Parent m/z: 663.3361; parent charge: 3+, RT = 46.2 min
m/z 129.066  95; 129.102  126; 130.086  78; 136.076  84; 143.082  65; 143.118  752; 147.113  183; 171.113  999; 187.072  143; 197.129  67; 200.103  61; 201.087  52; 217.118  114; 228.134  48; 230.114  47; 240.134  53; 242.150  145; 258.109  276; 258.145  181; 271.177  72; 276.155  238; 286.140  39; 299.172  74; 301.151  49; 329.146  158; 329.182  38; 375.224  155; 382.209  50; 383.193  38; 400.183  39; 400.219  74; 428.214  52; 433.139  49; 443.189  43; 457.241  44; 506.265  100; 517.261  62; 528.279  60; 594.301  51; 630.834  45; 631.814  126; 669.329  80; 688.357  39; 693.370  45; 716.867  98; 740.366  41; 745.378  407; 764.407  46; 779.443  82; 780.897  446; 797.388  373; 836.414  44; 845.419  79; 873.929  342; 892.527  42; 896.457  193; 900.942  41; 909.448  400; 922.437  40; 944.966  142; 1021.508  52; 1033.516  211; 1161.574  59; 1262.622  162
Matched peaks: 147.113 -> y1 +K; 276.155 -> y2 +E; 375.224 -> y3 +V; 506.265 -> y4 +M; 669.329 -> y5 +Y; 740.366 -> y6 +A; 797.388 -> y7 +G; 896.457 -> y8 +V; 1033.516 -> y9 +H; 517.261 -> y9^2; 1161.574 -> y10 +Q; 1262.622 -> y11 +T; 631.814 -> y11^2; 688.357 -> y12^2 +I; 716.867 -> y13^2 +G; 745.378 -> y14^2 +G; 780.897 -> y15^2 +A; 845.419 -> y16^2 +E; 873.929 -> y17^2 +G; 909.448 -> y18^2 +A; 944.966 -> y19^2 +A; 171.113 -> b2 +VA; 242.150 -> b3 +A; 299.172 -> b4 +G; 428.214 -> b5 +E; 129.102 -> y1-18; 130.086 -> y1-17; 258.145 -> y2-18; 836.414 -> y16-18^2; 900.942 -> y18-17^2; 143.118 -> a2; 271.177 -> a4; 400.219 -> a5; 129.066 -> int(AG); 143.082 -> int(AA); 187.072 -> int(GE); 200.103 -> int(AAG); 201.087 -> int(EA); 228.134 -> int(GGI); 230.114 -> int(TQ); 258.109 -> int(AGE); 329.146 -> int(AAGE); 329.182 -> int(GGIT); 136.076 -> immonium Y
Call: VAAGEAGGITQHVGAYMVEK [almost certain, 99%]
Formula: C86H138N24O28S | Theoretical neutral mass: 1986.9833 Da | Precursor mass error: +1.6 ppm | Matched intensity: 88% | Cleavages seen: 19 of 19 | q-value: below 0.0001 | Precursor neutral mass: 1986.986 Da | Order not shown by the fragments: none

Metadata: Species in the dataset: Sulfurospirillum multivorans and Sulfurospirillum cavolei NBRC 109482. Experimental condition: material: cells; extract: crude extract, short SDS gel cleanup. The peptides come from proteins digested with trypsin. The measurements used Orbitrap Fusion as the mass spectrometer and HCD for fragmentation.